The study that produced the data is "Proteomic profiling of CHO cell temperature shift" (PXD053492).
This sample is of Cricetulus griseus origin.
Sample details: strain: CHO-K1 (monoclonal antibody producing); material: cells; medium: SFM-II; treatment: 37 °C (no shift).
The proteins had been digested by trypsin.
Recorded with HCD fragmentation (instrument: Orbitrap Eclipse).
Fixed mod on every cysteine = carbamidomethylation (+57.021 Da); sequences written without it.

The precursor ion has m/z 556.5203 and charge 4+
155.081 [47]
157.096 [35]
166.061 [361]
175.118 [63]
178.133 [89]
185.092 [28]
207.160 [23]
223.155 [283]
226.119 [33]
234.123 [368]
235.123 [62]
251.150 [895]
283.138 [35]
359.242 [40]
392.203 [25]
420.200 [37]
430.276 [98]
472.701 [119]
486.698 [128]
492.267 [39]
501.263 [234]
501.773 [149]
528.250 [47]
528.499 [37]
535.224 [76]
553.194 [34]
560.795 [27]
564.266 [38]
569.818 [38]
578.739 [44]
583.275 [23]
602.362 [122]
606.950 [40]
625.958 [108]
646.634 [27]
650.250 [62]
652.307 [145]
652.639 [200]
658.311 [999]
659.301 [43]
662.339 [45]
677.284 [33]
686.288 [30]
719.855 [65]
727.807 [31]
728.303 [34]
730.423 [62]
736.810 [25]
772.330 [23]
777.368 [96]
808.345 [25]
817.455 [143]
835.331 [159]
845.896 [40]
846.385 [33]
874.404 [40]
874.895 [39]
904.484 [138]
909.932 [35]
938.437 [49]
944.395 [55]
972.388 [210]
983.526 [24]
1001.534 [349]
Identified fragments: y1 = 175.118, y3 = 359.242, y4 = 430.276, y6 = 602.362, y7 = 730.423, y8 = 817.455, y9 = 904.484, y10 = 1001.534, y10^2+ = 501.263, y13^2+ = 662.339, y14^2+ = 719.855, y15^2+ = 777.368, y16^2+ = 845.896, y16^3+ = 564.266, y17^2+ = 874.404, y17^3+ = 583.275, y18^2+ = 909.932, y18^3+ = 606.950, y19^2+ = 938.437, y19^3+ = 625.958, y20^3+ = 658.311, y21^4+ = 528.250, b2 = 251.150, y10-H2O = 983.526, y10-H2O^2+ = 492.267, y11-H2O^2+ = 560.795, a2 = 223.155, internal PG = 155.081, internal PS-CO = 157.096, internal PS = 185.092, internal PGA = 226.119, internal PGAG = 283.138, internal GQHP = 420.200, internal PGAGHD = 535.224, y21^4+ 13C = 528.499
Matches:
1. LHPGAGHDDGQHPSSQTAAALR, 0.99
Elemental formula: C92H143N33O32 | Theoretical neutral mass: 2222.0577 Da | Precursor mass error: -2.5 ppm | Matched intensity: 63% | Bonds covered: 17 of 21 | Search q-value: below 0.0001